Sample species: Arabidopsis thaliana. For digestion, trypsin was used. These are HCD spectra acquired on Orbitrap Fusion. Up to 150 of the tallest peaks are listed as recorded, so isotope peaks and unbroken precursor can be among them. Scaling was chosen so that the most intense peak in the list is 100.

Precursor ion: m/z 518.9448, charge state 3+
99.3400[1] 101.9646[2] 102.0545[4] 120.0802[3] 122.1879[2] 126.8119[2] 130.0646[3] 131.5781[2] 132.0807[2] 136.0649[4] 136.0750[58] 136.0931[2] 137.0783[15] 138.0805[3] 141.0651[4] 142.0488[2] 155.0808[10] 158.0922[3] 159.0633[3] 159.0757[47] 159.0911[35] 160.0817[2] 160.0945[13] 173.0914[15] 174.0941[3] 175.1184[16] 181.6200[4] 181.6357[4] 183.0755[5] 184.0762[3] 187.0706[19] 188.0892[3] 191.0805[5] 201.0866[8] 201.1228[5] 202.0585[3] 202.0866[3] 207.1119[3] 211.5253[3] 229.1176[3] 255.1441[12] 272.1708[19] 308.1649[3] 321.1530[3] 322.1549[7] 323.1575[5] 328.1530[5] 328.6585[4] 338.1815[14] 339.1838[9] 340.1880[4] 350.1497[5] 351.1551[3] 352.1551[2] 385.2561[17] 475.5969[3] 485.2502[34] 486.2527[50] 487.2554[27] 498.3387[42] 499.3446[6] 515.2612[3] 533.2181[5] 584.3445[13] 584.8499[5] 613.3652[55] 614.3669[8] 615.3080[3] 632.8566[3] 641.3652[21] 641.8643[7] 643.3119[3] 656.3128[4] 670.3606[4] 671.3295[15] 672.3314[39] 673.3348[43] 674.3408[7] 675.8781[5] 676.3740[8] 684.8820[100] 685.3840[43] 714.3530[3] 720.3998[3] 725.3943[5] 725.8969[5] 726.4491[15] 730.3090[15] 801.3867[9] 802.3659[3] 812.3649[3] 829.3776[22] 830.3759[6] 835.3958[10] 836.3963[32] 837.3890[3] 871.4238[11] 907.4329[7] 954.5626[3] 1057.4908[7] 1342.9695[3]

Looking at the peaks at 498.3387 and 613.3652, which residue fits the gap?
Observed 115.0265, residue mass 115.0269, matched to aspartate (D).

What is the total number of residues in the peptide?
14 residues.

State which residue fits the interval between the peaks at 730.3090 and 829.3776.
The interval measures 99.0686 and matches valine (V), residue mass 99.0684.

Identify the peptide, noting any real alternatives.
{"DASNGREVIDIIPR": "99%"}

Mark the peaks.
175.12: y1, 272.17: y2, 385.26: y3, 498.34: y4, 613.37: y5, 726.45: y6, 954.56: y8, 584.34: y10^2+, 641.37: y11^2+, 684.88: y12^2+, 720.40: y13^2+, 187.07: b2, 730.31: b7, 829.38: b8, 1057.49: b10, 158.09: y1-NH3, 255.14: y2-NH3, 632.86: y11-NH3^2+, 675.88: y12-H2O^2+, 676.37: y12-NH3^2+, 159.08: a2, 801.39: a8, 201.12: int. EV-CO, 229.12: int. EV, 102.05: immonium E, 499.34: y4 iso1, 584.85: y10^2+ iso1, 614.37: y5 iso1, 641.86: y11^2+ iso1, 685.38: y12^2+ iso1, 830.38: b8 iso1

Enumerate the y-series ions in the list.
y1, y2, y3, y4, y5, y6, y8, y10, y11, y12 and y13.

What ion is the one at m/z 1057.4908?
Ion b10 is the peak at m/z 1057.4908: the first 10 residues (DASNGREVID), charge 1+.

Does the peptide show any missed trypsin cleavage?
1 (after R6).

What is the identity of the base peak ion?
m/z 684.8820 is identified as y12^2+, representing the last 12 residues (SNGREVIDIIPR), charge 2+.